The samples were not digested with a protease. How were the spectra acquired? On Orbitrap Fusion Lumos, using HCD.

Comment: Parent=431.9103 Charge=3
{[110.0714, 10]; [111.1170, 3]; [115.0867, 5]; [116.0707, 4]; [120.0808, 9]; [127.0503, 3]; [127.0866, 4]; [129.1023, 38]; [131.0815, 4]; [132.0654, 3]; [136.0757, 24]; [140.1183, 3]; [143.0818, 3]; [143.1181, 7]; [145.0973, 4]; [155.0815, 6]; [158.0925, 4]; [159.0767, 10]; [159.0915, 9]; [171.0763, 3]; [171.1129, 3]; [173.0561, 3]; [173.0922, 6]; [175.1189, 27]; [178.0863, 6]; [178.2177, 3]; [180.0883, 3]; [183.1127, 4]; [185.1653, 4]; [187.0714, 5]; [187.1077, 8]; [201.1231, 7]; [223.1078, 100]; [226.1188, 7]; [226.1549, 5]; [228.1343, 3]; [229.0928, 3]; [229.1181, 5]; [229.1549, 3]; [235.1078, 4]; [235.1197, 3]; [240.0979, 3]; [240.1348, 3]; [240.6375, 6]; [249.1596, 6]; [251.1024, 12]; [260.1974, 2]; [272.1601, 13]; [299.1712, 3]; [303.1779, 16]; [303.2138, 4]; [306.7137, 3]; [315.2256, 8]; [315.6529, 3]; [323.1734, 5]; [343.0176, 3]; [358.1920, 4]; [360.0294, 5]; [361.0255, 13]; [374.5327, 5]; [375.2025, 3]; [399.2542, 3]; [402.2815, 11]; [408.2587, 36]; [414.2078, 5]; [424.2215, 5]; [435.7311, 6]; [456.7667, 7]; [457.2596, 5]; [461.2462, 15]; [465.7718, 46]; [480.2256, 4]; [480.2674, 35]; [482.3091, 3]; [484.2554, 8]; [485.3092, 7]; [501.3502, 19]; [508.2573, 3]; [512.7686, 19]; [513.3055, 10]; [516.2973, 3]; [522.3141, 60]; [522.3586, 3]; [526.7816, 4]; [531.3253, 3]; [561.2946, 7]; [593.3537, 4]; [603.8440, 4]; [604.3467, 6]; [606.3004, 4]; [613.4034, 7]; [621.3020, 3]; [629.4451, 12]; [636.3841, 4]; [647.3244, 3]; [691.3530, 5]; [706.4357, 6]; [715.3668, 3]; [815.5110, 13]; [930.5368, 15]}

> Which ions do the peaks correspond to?
175.1189	y1 +R
303.2138	y2 +K
402.2815	y3 +V
501.3502	y4 +V
629.4451	y5 +K
315.2256	y5++
815.5110	y7 +GE
408.2587	y7++
930.5368	y8 +D
465.7718	y8++
522.3141	y9++ +I
603.8440	y10++ +Y
251.1024	b2 +SY
158.0925	y1-NH3
306.7137	y5-NH3++
399.2542	y7-H2O++
456.7667	y8-H2O++
457.2596	y8-NH3++
513.3055	y9-H2O++
223.1078	a2
159.0767	int. GE-CO
173.0561	int. DG
187.0714	int. GE
201.1231	int. ID-CO
229.1181	int. ID
136.0757	immonium Y

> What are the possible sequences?
SYIDGEKVVKR - very high

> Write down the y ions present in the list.
y1, y2, y3, y4, y5, y7, y8, y9 and y10.

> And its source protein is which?
Sorbin and SH3 domain-containing protein 1 (SORBS1, Q9BX66), residues 484 to 494.

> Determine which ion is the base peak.
Identity of m/z 223.1078: a2 - the first 2 residues (SY), charge 1+, minus CO.

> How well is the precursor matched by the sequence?
By calculation the m/z is 431.9102, which means an error of +0.2 ppm.